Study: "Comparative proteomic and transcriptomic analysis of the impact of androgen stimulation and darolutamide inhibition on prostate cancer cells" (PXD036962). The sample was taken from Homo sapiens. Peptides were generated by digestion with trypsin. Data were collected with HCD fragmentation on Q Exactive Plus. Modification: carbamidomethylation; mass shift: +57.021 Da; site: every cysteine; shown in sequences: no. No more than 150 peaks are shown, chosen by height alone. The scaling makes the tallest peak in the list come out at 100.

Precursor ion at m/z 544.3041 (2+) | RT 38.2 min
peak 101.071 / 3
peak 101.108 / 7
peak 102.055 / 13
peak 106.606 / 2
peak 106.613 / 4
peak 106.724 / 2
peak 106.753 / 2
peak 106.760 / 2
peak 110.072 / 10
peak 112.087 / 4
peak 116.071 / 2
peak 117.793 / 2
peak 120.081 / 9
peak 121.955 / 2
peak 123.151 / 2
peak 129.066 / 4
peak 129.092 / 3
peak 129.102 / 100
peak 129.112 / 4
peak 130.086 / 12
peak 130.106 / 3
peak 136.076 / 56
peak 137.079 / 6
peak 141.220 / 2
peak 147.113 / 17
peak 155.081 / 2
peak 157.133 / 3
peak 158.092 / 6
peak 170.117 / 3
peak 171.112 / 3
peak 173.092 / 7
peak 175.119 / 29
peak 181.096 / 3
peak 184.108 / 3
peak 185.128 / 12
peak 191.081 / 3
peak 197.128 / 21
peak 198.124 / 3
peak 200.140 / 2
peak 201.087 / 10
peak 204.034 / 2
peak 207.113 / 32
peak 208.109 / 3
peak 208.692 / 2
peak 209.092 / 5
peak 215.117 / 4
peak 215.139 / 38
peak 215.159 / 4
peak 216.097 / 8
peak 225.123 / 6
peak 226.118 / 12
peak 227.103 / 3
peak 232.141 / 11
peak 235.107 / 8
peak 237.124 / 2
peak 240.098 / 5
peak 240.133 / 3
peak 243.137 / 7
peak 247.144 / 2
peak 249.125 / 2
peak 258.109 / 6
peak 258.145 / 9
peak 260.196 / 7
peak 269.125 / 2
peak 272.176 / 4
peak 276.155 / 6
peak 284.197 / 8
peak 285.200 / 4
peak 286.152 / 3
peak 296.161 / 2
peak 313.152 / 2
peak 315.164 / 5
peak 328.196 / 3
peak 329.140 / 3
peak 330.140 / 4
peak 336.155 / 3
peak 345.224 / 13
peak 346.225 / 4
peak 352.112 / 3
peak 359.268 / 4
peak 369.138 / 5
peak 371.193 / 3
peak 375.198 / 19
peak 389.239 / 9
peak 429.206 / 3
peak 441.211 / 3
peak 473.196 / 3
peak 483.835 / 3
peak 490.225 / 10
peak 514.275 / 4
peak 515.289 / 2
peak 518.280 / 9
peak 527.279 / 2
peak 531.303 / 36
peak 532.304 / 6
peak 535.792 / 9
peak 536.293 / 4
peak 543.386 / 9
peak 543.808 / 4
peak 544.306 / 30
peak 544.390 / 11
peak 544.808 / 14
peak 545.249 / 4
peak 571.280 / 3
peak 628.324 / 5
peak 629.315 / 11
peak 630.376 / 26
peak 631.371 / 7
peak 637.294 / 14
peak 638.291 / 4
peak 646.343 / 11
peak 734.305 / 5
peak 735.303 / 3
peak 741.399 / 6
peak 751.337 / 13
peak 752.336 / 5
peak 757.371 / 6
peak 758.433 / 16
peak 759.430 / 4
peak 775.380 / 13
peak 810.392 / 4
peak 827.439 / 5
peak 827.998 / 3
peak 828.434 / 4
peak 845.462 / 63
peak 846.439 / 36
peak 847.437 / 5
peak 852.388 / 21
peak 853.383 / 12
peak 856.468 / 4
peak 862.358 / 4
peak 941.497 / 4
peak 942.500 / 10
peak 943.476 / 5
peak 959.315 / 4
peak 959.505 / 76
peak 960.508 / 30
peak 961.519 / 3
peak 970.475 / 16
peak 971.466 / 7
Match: KNSQVWLGR
Chance of being right: 99%
Modified residues: none
Molecular formula: C48H78N16O13
Share of listed intensity explained: 35%
Backbone bonds with an ion: 8 of 8
Residues the ladder does not order: none
Assignments: 959.505 y(8), 845.462 y(7), 531.303 y(4), 960.508 y(8) isotope, 544.306 p++, 175.119 y(1), 630.376 y(5), 758.433 y(6), 544.808 p++ isotope, 345.224 y(3), 226.118 b(2)-NH3, 232.141 y(2), 535.792 p-NH3++, 101.108 a(1), 532.304 y(4) isotope, 741.399 y(6)-NH3, 158.092 y(1)-NH3, 315.164 internal SQV, 129.112 immonium R, 330.140 internal NSQ, 215.117 y(2)-NH3, 514.275 y(4)-NH3, 346.225 y(3) isotope, 536.293 p-NH3++ isotope, 759.430 y(6) isotope, 856.468 b(7), 112.087 immonium R-NH3, 941.497 y(8)-H2O, 101.071 immonium Q, 429.206 internal NSQV, 441.211 b(4)-NH3, 961.519 y(8) 2nd isotope, 328.196 y(3)-NH3, 313.152 b(3)-NH3
Likely interfering peptide: ELAEQELEK, 2+, precursor 544.78. Ions: 147.113 y(1), 276.155 y(2), 389.239 y(3), 518.280 y(4), 646.343 y(5), 775.380 y(6)